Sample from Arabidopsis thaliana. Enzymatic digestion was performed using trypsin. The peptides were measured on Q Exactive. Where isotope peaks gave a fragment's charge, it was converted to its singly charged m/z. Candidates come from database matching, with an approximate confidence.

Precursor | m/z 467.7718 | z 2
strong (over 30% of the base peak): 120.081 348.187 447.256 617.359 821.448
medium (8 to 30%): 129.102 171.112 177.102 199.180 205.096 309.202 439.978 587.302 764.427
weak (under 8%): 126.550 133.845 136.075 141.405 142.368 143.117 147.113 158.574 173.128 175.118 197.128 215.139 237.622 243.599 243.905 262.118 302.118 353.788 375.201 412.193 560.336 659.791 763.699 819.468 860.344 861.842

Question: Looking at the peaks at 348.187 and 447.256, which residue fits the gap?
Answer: For a gap of 99.069, the match is valine (V), with residue mass 99.068.

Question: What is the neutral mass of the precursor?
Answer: 933.529 Da; that is (m/z − 1.00728) times 2.

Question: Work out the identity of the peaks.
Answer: 120.08 (Imm-F) | 129.10 (y1-H2O) | 143.12 (a2) | 147.11 (y1) | 171.11 (b2) | 177.10 (internal GF-CO) | 205.10 (internal GF) | 262.12 (internal GFG) | 348.19 (y4) | 375.20 (b4) | 447.26 (y5) | 560.34 (y6) | 617.36 (y7) | 764.43 (y8) | 821.45 (y9)

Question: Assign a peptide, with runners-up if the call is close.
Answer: LGFGLVGSGK (prob. 0.99)

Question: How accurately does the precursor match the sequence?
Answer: Calculated m/z: 467.7715; error: +0.7 ppm.

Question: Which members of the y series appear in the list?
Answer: y1, y4, y5, y6, y7, y8 and y9.

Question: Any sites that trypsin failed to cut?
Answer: Missed cleavages: none.